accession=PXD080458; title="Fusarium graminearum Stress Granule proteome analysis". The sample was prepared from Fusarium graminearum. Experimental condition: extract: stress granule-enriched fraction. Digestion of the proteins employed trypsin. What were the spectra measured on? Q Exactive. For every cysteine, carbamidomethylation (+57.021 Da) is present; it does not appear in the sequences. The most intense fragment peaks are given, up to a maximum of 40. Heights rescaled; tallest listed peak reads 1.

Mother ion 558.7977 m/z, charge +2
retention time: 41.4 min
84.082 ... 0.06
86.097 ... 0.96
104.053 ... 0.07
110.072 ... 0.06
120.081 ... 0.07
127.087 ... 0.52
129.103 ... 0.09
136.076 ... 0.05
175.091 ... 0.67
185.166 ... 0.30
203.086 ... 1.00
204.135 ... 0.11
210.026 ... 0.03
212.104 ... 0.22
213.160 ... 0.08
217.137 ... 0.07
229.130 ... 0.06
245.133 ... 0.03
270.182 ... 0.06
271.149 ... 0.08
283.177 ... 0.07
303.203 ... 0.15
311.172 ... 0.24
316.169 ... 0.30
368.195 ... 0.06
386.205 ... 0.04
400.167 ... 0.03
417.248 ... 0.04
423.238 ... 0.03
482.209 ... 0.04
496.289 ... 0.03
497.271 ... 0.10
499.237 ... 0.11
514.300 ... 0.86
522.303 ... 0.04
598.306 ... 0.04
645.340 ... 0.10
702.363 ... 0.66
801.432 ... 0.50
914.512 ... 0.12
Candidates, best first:
1. AMIVGMPNVGK: firm
Monoisotopic mass: 1115.5831 Da
Precursor error: -2.0 ppm
Intensity explained: 84%
Source protein: G domain-containing protein (FUG_LOCUS616, A0A2H3FLC7)
Residues: 129-139
Order not shown by the fragments: A1-M2, G10-K11
Explained peaks: y2 = 204.135, y3 = 303.203, y4 = 417.248, y5 = 514.300, y6 = 645.340, y7 = 702.363, y8 = 801.432, y9 = 914.512, b2 = 203.086, b3 = 316.169, y1-H2O = 129.103, y5-NH3 = 497.271, a2 = 175.091, int IV-CO = 185.166, int PN = 212.104, int IV = 213.160, int MI-CO = 217.137, int MI = 245.133, int IVG = 270.182, int PNV = 311.172, int PNVG = 368.195, int GMPN = 400.167, immonium K-NH3 = 84.082, immonium L/I = 86.097, immonium M = 104.053